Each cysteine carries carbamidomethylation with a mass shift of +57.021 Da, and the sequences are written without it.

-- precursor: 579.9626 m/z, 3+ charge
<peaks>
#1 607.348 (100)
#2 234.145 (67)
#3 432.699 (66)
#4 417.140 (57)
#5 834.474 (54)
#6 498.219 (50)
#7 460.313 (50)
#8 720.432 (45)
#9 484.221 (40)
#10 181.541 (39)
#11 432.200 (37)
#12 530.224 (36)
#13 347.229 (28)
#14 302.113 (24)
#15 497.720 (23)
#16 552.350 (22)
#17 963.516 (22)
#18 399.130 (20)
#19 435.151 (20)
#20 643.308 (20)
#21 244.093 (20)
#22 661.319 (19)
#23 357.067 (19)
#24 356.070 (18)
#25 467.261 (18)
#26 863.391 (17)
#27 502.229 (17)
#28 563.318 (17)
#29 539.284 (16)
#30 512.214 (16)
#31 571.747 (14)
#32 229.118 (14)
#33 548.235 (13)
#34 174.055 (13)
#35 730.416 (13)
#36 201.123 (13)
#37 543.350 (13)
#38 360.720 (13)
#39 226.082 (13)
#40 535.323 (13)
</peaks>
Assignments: 607.348 [y5], 234.145 [y2], 417.140 [b3-H2O], 834.474 [y7], 460.313 [y4], 720.432 [y6], 530.224 [b4-H2O], 347.229 [y3], 302.113 [b2-H2O], 963.516 [y8], 435.151 [b3], 643.308 [b5-H2O], 244.093 [internal-NE], 661.319 [b5], 539.284 [y9^2], 229.118 [internal-DL], 548.235 [b4], 201.123 [internal-LS], 543.350 [y5-CH4SO], 360.720 [y6^2], 226.082 [internal-NE-H2O]
Top candidate: EW(+3.99)DLLNENIM(+15.99)LLSK
Reliability: 0.90
Chemical formula: C76H124N18O26S
Monoisotopic mass: 1736.8655 Da
Precursor error: +0.3 ppm
Backbone bonds with an ion: 10 of 13
Protein: 26S proteasome non-ATPase regulatory subunit 12 (PSMD12, O00232)
Position in protein: 79-92
Observed mass: 1736.866 Da

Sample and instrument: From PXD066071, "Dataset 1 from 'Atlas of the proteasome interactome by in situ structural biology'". The origin of the sample is Homo sapiens. Sample conditions: treatment: in situ SDA crosslinking with UV; fraction: SEC fraction 9. Peptides were generated by digestion with trypsin. Measurements were performed with Orbitrap Eclipse as the instrument.